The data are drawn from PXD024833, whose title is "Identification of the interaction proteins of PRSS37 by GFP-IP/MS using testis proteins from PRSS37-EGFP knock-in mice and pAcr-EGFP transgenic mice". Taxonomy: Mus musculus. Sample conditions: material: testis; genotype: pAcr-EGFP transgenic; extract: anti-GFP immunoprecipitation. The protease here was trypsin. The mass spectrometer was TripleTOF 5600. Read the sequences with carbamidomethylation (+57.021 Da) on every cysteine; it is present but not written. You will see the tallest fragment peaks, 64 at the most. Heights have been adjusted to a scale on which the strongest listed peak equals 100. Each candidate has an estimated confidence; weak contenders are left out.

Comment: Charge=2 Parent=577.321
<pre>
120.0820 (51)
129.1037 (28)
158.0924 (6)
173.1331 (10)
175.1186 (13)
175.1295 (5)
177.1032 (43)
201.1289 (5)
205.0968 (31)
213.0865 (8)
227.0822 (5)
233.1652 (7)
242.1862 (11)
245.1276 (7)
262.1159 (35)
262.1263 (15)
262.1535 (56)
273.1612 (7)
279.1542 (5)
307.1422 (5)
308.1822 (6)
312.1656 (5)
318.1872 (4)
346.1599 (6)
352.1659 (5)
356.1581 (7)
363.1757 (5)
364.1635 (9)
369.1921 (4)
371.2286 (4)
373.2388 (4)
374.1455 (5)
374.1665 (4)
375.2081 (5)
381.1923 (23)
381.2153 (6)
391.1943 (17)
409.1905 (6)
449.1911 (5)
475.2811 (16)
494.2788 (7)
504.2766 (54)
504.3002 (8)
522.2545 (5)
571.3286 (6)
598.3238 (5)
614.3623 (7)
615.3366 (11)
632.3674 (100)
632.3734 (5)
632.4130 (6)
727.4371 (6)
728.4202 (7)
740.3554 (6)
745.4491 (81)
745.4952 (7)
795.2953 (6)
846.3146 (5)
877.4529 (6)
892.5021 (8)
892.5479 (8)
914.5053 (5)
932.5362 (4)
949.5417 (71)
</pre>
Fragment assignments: 175.1186 is y(1)+, 262.1535 is y(2)+, 391.1943 is y(3)+, 504.2766 is y(4)+, 632.3734 is y(5)+, 745.4491 is y(6)+, 373.2388 is y(6)++, 949.5417 is y(8)+, 475.2811 is y(8)++, 205.0968 is b(2)+, 262.1159 is b(3)+, 409.1905 is b(4)+, 892.5021 is b(8)+, 158.0924 is y(1)-NH3+, 245.1276 is y(2)-NH3+, 374.1665 is y(3)-NH3+, 614.3623 is y(5)-H2O+, 615.3366 is y(5)-NH3+, 308.1822 is y(5)-NH3++, 727.4371 is y(6)-H2O+, 728.4202 is y(6)-NH3+, 932.5362 is y(8)-NH3+, 632.3674 is b(6)-H2O+, 177.1032 is a(2)+, 381.1923 is a(4)+, 242.1862 is internal-IK, 352.1659 is internal-FGF, 371.2286 is internal-KLE, 120.0820 is imm. F
Potential peptides: {"GFGFIKLESR": "very high"}
Mods: none; Chemical formula: C54H84N14O14; Theoretical neutral mass: 1152.6291 Da; Intensity explained: 74%; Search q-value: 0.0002; From protein: Splicing factor, proline- and glutamine-rich (Sfpq, Q8VIJ6); Position in protein: 325-334; Protein's organism: Mus musculus; Stretches of unproven order: G1-F2